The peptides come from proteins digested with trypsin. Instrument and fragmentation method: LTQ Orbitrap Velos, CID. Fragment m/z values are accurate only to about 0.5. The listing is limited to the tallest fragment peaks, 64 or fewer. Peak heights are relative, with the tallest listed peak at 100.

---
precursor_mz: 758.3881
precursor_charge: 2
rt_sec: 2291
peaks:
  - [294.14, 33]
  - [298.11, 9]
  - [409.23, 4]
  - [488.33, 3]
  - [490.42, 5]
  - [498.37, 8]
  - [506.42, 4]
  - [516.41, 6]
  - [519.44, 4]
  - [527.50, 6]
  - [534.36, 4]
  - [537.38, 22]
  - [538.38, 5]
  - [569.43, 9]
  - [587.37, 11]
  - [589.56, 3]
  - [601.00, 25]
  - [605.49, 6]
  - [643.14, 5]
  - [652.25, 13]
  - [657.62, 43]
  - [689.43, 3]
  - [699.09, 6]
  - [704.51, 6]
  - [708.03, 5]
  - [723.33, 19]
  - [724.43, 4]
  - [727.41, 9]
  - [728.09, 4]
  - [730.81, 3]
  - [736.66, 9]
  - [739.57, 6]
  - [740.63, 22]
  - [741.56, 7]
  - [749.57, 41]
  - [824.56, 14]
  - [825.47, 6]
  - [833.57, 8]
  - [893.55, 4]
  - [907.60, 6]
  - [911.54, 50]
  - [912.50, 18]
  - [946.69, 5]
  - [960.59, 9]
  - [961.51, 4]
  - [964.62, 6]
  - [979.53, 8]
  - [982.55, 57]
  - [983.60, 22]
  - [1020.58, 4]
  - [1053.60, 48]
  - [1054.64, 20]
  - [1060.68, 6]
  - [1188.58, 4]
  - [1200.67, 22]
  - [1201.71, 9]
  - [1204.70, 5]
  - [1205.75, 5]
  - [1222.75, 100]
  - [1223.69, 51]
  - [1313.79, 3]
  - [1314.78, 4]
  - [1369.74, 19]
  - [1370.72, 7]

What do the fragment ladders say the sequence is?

Neutral precursor mass: 1514.762 Da, from m/z 758.3881 at charge 2+.

y series, read from the C-terminus, beginning at water plus a proton (19.018):
y2 294.14: +275.12 = a mass that would fit F + K/Q, or K/Q + M(+15.99)
y3 409.23: +115.09 = D
y4 537.38: +128.15 = K/Q
y5 652.25: +114.87 = D
y6 723.33: +71.08 = A
y7 824.56: +101.23 = T
y8 911.54: +86.98 = S
y9 982.55: +71.01 = A
y10 1053.60: +71.05 = A
y11 1200.67: +147.07 = F
y12 1313.79: +113.12 = L/I
Going from the last y ion to the whole peptide (MH+): 201.98 = a mass that would fit A + M, or C + V, or D + S, or T + T

b ladder, read from the N-terminal end, beginning with a proton (1.007):
b? 534.36: +533.35 = residues not identified by this step
b? 605.49: +71.13 = A
b? 979.53: +374.04 = residues not identified by this step
b? 1222.75: +243.22 = a mass that would fit D + K/Q, or E + N, or G + W, or R + S
b? 1369.74: +146.99 = F
MH+ minus water minus the last b ion: 128.02 = K/Q

Reading, N- to C-terminus: <201.98>LFAASTAD(K/Q)DF(K/Q) (unresolved stretches are given as masses). Any L could be I.

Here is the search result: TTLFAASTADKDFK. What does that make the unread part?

201.98 Da is TT, whose residues add up to 202.095.
The whole peptide comes to 1514.762 Da, against 1514.762 measured.

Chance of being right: 0.99
Ions assigned: 294.14 (y2) | 409.23 (y3) | 537.38 (y4) | 652.25 (y5) | 723.33 (y6) | 824.56 (y7) | 911.54 (y8) | 982.55 (y9) | 1053.60 (y10) | 527.50 (y10^2+) | 1200.67 (y11) | 601.00 (y11^2+) | 1313.79 (y12) | 657.62 (y12^2+) | 708.03 (y13^2+) | 534.36 (b5) | 605.49 (b6) | 979.53 (b10) | 1222.75 (b12) | 1369.74 (b13) | 519.44 (y4-H2O) | 893.55 (y8-H2O) | 964.62 (y9-H2O) | 298.11 (b3-H2O) | 516.41 (b5-H2O) | 587.37 (b6-H2O) | 1204.70 (b12-H2O) | 1205.75 (b12-NH3) | 506.42 (a5) | 749.57 (parent-H2O^2+) | 538.38 (y4 13C) | 724.43 (y6 13C) | 825.47 (y7 13C) | 912.50 (y8 13C) | 983.60 (y9 13C) | 1054.64 (y10 13C) | 1201.71 (y11 13C) | 1223.69 (b12 13C) | 1370.72 (b13 13C)